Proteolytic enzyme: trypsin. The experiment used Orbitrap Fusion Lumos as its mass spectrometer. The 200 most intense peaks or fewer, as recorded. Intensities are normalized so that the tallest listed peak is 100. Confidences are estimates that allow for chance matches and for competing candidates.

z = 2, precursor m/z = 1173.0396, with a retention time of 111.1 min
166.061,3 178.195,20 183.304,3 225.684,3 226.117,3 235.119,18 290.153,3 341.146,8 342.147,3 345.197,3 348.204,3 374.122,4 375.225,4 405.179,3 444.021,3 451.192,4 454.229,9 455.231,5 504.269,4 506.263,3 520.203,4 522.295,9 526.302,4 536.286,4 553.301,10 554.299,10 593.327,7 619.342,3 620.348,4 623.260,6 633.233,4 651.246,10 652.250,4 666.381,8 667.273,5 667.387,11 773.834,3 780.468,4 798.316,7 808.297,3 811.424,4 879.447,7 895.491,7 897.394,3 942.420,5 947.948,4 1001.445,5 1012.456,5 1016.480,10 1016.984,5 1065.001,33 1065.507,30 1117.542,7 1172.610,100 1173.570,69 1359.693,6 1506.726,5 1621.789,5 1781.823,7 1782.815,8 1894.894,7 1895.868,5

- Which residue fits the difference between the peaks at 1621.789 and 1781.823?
  Gap of 160.034 observed, consistent with residue mass 160.031 for cysteine (C) with carbamidomethylation.

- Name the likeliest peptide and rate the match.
  TDPHLC(cam)DFLETHFLDEEVK, probability 0.99

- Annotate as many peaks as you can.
  348.204 -> int PHL; 374.122 -> int DEE; 375.225 -> y3; 451.192 -> b4; 504.269 -> y4; 623.260 -> int PHLC(cam)D; 879.447 -> y7; 947.948 -> y15²⁺; 1016.480 -> y16²⁺; 1016.984 -> y16²⁺ 13C; 1065.001 -> y17²⁺; 1065.507 -> y17²⁺ 13C; 1117.542 -> y9; 1359.693 -> y11; 1506.726 -> y12; 1621.789 -> y13; 1781.823 -> y14; 1782.815 -> y14 13C; 1894.894 -> y15

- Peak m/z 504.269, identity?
  m/z 504.269 is labelled y4, which refers to the last 4 residues (EEVK), charge 1+.

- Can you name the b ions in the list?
  b4.

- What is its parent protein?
  Ferritin light chain (FTL, P02792), residues 122 to 140.